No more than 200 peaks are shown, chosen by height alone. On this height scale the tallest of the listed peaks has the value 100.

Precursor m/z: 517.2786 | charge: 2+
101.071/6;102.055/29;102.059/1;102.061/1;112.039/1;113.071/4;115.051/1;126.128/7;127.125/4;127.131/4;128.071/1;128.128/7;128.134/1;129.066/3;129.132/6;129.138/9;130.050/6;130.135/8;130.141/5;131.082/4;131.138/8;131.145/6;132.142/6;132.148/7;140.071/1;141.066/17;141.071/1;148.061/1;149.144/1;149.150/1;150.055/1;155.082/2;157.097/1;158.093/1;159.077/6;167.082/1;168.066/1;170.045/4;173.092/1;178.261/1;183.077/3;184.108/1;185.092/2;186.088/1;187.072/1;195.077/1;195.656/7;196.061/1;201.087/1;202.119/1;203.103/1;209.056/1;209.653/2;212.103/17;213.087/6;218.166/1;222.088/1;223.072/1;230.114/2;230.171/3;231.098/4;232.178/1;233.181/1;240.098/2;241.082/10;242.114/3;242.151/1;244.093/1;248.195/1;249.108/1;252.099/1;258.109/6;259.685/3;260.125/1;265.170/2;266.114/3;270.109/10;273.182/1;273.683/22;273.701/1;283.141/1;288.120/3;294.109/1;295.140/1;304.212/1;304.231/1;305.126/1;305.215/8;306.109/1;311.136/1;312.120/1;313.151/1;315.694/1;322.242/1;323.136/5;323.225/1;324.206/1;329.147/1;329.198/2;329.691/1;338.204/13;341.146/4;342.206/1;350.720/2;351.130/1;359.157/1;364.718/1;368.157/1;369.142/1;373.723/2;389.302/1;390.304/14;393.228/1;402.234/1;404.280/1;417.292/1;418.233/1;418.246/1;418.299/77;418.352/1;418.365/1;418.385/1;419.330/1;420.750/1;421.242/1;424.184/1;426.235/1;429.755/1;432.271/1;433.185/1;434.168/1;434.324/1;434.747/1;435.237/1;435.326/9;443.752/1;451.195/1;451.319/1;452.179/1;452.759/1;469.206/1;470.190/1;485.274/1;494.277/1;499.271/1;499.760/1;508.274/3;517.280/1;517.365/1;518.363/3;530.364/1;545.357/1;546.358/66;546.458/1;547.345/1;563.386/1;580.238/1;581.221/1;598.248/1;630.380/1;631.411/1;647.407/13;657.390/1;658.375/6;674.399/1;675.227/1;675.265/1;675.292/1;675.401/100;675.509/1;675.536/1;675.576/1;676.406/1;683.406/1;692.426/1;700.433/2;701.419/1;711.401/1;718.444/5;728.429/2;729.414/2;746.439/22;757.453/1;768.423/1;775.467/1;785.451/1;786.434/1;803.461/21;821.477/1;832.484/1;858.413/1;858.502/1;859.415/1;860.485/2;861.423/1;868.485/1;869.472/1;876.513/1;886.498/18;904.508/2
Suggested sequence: EASASHK(tmtpro)
Conf.: more likely than not
Alternative assignments: nothing close
Precursor neutral mass: 1032.543 Da
Identified fragments: {"102.055": "a1", "126.128": "reporter", "127.125": "reporter", "127.131": "reporter", "128.128": "reporter", "128.134": "reporter", "129.132": "reporter", "129.138": "reporter", "130.135": "reporter", "130.141": "reporter", "131.138": "reporter", "131.145": "reporter", "132.142": "reporter", "132.148": "reporter", "173.092": "a2", "183.077": "b2-H2O", "201.087": "b2", "260.125": "a3", "270.109": "b3-H2O", "288.120": "b3", "341.146": "b4-H2O", "359.157": "b4", "364.718": "y4-H2O^2", "373.723": "y4^2", "443.752": "y6-H2O^2", "451.319": "y1", "452.759": "y6^2", "508.274": "prec-H2O^2", "517.280": "prec^2", "657.390": "y3-H2O", "658.375": "y3-NH3", "675.401": "y3", "728.429": "y4-H2O", "729.414": "y4-NH3", "746.439": "y4", "886.498": "y6-H2O", "904.508": "y6"}

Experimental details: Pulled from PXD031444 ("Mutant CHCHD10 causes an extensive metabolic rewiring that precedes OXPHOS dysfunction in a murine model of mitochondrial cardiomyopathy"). The material is from Mus musculus. The peptides come from proteins digested with trypsin. How were the spectra acquired? On Orbitrap Fusion Lumos, using HCD.